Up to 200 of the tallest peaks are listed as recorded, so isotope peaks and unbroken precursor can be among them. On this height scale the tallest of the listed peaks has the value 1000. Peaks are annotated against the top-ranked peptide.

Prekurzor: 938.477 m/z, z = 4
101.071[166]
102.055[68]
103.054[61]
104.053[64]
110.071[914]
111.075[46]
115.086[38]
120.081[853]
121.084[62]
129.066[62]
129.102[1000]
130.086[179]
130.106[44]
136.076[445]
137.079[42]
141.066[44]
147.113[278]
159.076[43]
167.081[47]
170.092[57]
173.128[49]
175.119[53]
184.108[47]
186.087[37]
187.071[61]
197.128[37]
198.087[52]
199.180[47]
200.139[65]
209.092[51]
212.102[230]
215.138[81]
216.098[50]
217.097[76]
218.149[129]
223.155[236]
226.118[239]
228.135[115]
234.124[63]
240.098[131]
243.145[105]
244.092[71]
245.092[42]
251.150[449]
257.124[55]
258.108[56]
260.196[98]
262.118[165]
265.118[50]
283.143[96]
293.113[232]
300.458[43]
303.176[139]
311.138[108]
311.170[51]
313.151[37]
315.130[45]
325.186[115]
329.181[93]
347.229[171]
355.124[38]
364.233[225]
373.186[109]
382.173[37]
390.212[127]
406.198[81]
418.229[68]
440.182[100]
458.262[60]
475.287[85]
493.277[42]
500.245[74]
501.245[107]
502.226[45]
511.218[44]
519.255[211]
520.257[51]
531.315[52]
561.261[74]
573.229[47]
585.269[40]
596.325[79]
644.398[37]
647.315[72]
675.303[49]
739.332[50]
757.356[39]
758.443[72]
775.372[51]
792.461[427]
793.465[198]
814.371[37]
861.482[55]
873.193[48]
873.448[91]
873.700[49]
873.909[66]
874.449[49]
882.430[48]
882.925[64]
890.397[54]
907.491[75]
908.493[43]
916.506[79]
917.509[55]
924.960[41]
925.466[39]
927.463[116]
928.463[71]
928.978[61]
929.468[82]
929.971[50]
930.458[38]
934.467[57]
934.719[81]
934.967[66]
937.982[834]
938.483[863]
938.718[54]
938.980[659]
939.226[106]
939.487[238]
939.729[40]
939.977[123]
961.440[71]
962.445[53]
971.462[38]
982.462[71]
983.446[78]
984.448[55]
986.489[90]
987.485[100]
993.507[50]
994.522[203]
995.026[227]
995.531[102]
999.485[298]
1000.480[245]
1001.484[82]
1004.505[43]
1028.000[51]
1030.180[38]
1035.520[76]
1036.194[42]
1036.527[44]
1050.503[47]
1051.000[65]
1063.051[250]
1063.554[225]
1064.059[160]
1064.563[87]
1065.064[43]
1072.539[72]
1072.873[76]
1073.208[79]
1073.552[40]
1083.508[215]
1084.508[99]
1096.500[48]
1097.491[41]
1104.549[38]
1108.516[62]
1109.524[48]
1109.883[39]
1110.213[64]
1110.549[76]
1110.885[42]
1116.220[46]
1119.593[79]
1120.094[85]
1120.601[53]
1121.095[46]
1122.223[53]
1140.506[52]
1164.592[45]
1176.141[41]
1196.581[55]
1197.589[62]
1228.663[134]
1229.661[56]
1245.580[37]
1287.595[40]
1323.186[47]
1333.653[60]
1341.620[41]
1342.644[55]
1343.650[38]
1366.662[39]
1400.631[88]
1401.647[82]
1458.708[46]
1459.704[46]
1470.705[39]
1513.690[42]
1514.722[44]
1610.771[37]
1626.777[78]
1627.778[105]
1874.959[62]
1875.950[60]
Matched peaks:
| m/z | ion |
|---|---|
| 147.113 | y1 +K |
| 260.196 | y2 +L |
| 347.229 | y3 +S |
| 475.287 | y4 +Q |
| 792.461 | y7 +GFI |
| 907.491 | y8 +N(+0.98) |
| 596.325 | y10++ +QR |
| 1874.959 | y16 |
| 994.522 | y17++ +L |
| 1063.051 | y18++ +H |
| 1119.593 | y19++ +L |
| 1176.141 | y20++ +I |
| 1035.520 | y26+++ |
| 873.193 | y29++++ +KEQ |
| 262.118 | b2 +FN |
| 390.212 | b3 +K |
| 519.255 | b4 +E |
| 647.315 | b5 +Q |
| 775.372 | b6 +Q |
| 890.397 | b7 +N(+0.98) |
| 961.440 | b8 +A |
| 1108.516 | b9 +F |
| 1513.690 | b12 +YEI |
| 757.356 | b12++ |
| 1626.777 | b13 +L |
| 882.430 | b14++ +H |
| 987.485 | b16++ +LP |
| 129.102 | y1-H2O |
| 130.086 | y1-NH3 |
| 458.262 | y4-NH3 |
| 928.978 | y16-H2O++ |
| 929.468 | y16-NH3++ |
| 245.092 | b2-NH3 |
| 373.186 | b3-NH3 |
| 501.245 | b4-H2O |
| 502.226 | b4-NH3 |
| 873.909 | b14-NH3++ |
| 930.458 | b15-NH3++ |
| 234.124 | a2 |
| 1875.950 | precursor++ |
| 159.076 | internal-N(+0.98)A-CO |
| 184.108 | internal-PN-CO |
| 187.071 | internal-N(+0.98)A |
| 197.128 | internal-LT-H2O |
| 198.087 | internal-QS-H2O |
| 200.139 | internal-NL-CO |
| 212.102 | internal-PN |
| 215.138 | internal-LT |
| 216.098 | internal-QS |
| 223.155 | internal-LH-CO |
| 228.135 | internal-NL |
| 240.098 | internal-EQ-H2O |
| 243.145 | internal-NK |
| 244.092 | internal-QN(+0.98) |
| 251.150 | internal-LH |
| 257.124 | internal-QQ |
| 258.108 | internal-EQ |
| 265.118 | internal-YE-CO |
| 283.143 | internal-FY-CO |
| 293.113 | internal-YE |
| 311.138 | internal-FY |
| 311.170 | internal-NLT-H2O |
| 315.130 | internal-QN(+0.98)A |
| 325.186 | internal-LPN |
| 329.181 | internal-NLT |
| 364.233 | internal-ILH |
| 382.173 | internal-AFY |
| 406.198 | internal-YEI |
| 440.182 | internal-FYE |
| 493.277 | internal-EILH |
| 500.245 | internal-NKEQ |
| 511.218 | internal-AFYE |
| 101.071 | imm Q |
| 102.055 | imm E |
| 110.071 | imm H |
| 120.081 | imm F |
| 136.076 | imm Y |
| 111.075 | imm H iso1 |
| 121.084 | imm F iso1 |
| 130.106 | y1-H2O iso1 |
| 137.079 | imm Y iso1 |
| 520.257 | b4 iso1 |
| 793.465 | y7 iso1 |
| 873.448 | y29++++ iso1 |
| 873.700 | y29++++ iso2 |
| 882.925 | b14++ iso1 |
| 908.493 | y8 iso1 |
| 929.971 | y16-NH3++ iso1 |
| 962.445 | b8 iso1 |
| 995.026 | y17++ iso1 |
| 995.531 | y17++ iso2 |
| 1063.554 | y18++ iso1 |
| 1064.059 | y18++ iso2 |
| 1064.563 | y18++ iso3 |
| 1109.524 | b9 iso1 |
| 1120.094 | y19++ iso1 |
| 1120.601 | y19++ iso2 |
| 1121.095 | y19++ iso3 |
| 1627.778 | b13 iso1 |
Suggested sequence: FNKEQQN(+0.98)AFYEILHLPNLTEEQRN(+0.98)GFIQSLK [95%]
Molecular formula: C169H256N44O53
Matched intensity: 58%
Protein: Immunoglobulin G-binding protein A (spa, P38507)
Species: Staphylococcus aureus

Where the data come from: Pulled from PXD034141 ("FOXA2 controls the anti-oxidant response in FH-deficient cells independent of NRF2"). Sample source (organism): Mus musculus. Experimental condition: strain: Fh1fl/fl cell line; material: cells; genotype: wild type (Fh1 floxed); treatment: normal IgG pull-down; time: 48 hours culture; extract: RIME immunoprecipitation, on-bead tryptic digest. For digestion, trypsin was used. The fragmentation method was HCD, and the measurements were made on Q Exactive HF.